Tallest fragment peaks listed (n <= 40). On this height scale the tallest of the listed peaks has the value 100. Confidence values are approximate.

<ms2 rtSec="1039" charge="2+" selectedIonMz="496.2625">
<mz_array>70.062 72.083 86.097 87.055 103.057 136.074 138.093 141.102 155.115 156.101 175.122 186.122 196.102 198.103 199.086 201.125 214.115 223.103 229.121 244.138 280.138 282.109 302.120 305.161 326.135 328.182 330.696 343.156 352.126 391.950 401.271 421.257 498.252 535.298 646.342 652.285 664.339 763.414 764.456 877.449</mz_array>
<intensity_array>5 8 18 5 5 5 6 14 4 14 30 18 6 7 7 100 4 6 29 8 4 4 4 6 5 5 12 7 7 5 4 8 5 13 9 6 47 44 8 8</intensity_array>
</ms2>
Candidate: DIVENVFR, 99%
Modifications: none | Chemical formula: C44H70N12O14 | Precursor error: -3.0 ppm | Intensity explained: 67% | Source protein: Mitochondrial-processing peptidase subunit beta (LOC100579052, A0A7M7GJS1) | Protein positions: 370-377 | Specificity: one end was not made by the enzyme
Annotation: 175.122 y(1)+ +R | 421.257 y(3)+ +VF | 535.298 y(4)+ +N | 664.339 y(5)+ +E | 763.414 y(6)+ +V | 229.121 b(2)+ +DI | 328.182 b(3)+ +V | 305.161 y(2)-NH3+ | 646.342 y(5)-H2O+ | 201.125 a(2)+ | 186.122 internal NV-CO | 214.115 internal NV | 72.083 immonium V | 86.097 immonium L/I | 87.055 immonium N

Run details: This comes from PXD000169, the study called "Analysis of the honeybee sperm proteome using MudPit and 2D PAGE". This one is from Apis mellifera. The sample: material: sperm; time: adult male, 2-3 weeks after emergence; method: MudPIT, strong cation exchange then C18, Agilent QTOF. Digested with trypsin.